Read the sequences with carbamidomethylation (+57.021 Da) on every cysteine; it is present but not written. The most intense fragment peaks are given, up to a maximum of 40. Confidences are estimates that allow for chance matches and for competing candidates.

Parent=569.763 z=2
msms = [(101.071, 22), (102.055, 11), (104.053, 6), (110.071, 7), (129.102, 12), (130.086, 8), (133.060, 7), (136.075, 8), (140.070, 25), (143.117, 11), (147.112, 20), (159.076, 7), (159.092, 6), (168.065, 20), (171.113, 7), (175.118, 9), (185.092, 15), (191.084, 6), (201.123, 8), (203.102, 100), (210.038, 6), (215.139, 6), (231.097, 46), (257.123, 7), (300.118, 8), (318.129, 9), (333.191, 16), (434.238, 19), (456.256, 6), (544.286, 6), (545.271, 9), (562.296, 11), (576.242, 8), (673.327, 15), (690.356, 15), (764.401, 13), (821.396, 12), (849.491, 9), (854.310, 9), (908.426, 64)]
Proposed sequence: TESMQQTWK (0.99)
Formula: C48H75N13O17S | Intensity explained: 69% | Cleavages seen: 7 of 8 | Source protein: FK506-binding protein 5-like (LOC116290839, A0A6P8HFQ2) | Residues the ladder does not order: T1-E2
Marked peaks:
101.07 imm. Q
102.06 imm. E
104.05 imm. M
129.10 y1-H2O+
130.09 y1-NH3+
147.11 y1+
159.09 imm. W
203.10 a2+
231.10 b2+
257.12 int QQ
300.12 b3-H2O+
318.13 b3+
333.19 y2+
434.24 y3+
544.29 y4-H2O+
545.27 y4-NH3+
562.30 y4+
673.33 y5-NH3+
690.36 y5+
821.40 y6+
908.43 y7+

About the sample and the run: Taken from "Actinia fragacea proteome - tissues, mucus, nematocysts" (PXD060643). The sample was prepared from Actinia fragacea. Proteolysis: trypsin. For these measurements the instrument was Q Exactive HF and fragmentation was done by HCD.